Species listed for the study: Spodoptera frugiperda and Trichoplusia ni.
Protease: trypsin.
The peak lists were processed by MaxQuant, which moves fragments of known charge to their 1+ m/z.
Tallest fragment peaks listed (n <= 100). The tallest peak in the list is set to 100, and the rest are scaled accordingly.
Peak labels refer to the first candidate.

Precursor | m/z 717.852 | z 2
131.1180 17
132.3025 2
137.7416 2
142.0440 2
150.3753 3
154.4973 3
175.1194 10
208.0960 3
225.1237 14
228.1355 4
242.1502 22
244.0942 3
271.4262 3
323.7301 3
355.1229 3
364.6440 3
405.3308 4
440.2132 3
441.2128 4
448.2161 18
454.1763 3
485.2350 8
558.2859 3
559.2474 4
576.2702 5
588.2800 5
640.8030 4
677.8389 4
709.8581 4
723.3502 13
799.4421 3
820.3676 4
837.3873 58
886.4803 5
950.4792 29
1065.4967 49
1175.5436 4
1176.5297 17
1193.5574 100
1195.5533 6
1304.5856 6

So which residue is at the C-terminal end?
That is arginine (R).

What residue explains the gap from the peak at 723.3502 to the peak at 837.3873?
The gap comes to 114.0371. The residue that fits is asparagine (N), residue mass 114.0429.

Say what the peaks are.
175.1194: y1, 448.2161: y4, 576.2702: y5, 723.3502: y6, 837.3873: y7, 950.4792: y8, 1065.4967: y9, 1193.5574: y10, 242.1502: b2, 485.2350: b4, 559.2474: y5-NH3, 820.3676: y7-NH3, 1175.5436: y10-H2O, 1176.5297: y10-NH3, 588.2800: y10-H2O++, 1304.5856: y11-NH3, 225.1237: b2-NH3, 228.1355: internal IN, 244.0942: internal QD

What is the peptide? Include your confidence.
LQQDINFQGSER
Est. probability: 99%

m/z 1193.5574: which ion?
The annotation at m/z 1193.5574 is y10, which stands for the last 10 residues (QDINFQGSER), charge 1+.